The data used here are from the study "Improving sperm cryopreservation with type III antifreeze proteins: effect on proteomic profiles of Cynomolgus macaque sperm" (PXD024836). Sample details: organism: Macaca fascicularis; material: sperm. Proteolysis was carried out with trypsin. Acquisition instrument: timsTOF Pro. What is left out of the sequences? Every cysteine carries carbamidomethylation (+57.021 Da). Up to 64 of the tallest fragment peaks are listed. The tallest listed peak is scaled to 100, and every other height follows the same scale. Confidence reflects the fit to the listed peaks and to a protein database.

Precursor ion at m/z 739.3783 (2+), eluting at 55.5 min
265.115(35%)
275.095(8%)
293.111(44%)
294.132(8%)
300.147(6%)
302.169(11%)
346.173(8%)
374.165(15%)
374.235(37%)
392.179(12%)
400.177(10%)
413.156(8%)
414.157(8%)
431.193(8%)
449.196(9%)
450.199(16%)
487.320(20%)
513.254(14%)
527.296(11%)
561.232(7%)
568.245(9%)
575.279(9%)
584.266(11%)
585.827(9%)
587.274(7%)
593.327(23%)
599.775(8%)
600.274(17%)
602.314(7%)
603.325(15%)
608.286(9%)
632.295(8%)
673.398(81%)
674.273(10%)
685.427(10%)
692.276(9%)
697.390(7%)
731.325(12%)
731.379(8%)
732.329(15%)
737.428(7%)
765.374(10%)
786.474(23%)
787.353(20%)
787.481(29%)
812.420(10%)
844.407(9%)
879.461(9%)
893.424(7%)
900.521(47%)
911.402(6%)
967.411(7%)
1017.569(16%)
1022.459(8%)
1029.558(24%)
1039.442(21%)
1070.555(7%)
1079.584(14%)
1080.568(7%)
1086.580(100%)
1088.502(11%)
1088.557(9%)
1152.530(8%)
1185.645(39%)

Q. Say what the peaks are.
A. 265.115 (a2), 275.095 (b2-H2O), 293.111 (b2), 374.165 (b3-H2O), 374.235 (y4), 392.179 (b3), 400.177 (internal-VGEN), 431.193 (b4-H2O), 449.196 (b4), 487.320 (y5), 593.327 (y11 2+), 673.398 (y6), 674.273 (b6-H2O), 692.276 (b6), 786.474 (y7), 787.353 (b7-H2O), 900.521 (y8), 1029.558 (y9), 1086.580 (y10), 1185.645 (y11)

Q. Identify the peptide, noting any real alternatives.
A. EYVGENIWLGGIK [99%]

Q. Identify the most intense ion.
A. m/z 1086.580, ion y10, the last 10 residues (GENIWLGGIK), charge 1+.

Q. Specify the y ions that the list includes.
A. y4, y5, y6, y7, y8, y9, y10 and y11.